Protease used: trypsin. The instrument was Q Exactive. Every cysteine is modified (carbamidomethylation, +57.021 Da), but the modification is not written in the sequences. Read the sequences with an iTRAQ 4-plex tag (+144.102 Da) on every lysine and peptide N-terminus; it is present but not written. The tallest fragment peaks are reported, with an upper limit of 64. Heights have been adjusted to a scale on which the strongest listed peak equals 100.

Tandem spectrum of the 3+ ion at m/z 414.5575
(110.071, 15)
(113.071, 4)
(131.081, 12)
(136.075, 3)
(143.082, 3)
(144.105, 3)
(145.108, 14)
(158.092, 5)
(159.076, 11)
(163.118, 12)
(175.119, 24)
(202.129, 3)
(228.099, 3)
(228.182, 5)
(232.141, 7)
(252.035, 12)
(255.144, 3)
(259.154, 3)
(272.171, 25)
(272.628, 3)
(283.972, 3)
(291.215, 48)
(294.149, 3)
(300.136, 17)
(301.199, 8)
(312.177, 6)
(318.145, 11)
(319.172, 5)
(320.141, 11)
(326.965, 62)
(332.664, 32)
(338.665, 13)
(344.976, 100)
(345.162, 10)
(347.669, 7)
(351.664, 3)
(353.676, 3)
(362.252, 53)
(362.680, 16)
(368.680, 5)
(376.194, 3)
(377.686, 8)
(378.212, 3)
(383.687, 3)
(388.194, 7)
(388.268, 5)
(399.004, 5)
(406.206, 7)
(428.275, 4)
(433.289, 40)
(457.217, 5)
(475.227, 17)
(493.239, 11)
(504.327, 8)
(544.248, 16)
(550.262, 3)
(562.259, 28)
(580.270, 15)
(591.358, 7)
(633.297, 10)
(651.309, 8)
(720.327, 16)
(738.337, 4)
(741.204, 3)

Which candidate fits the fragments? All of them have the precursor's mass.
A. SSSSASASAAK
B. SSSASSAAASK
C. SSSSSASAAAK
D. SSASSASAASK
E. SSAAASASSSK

Answer: C

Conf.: 99%
Peak identities:
y1: 291.215
y2: 362.252
y3: 433.289
y4: 504.327
y5: 591.358
b1: 232.141
b2: 319.172
b3: 406.206
b4: 493.239
b5: 580.270
b6: 651.309
b7: 738.337
b3-H2O: 388.194
b4-H2O: 475.227
b5-H2O: 562.259
b6-H2O: 633.297
b7-H2O: 720.327
a3: 378.212
cleaved tag: 145.108